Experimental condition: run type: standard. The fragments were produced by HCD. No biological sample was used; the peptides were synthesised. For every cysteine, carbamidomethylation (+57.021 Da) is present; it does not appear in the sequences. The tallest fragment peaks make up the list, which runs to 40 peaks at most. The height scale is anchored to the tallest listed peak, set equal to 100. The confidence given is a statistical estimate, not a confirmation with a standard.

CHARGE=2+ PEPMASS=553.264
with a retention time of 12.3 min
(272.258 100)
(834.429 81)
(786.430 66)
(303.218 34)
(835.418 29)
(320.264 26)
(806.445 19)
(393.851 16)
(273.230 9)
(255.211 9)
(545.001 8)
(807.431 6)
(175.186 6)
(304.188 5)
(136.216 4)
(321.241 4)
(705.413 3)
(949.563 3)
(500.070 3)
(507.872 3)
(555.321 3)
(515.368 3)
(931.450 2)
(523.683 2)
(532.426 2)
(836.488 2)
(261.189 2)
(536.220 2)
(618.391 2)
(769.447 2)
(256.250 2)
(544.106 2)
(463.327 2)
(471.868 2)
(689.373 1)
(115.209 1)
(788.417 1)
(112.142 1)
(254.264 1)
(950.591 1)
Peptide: YRPAGCEPR (60%)
Marked peaks: none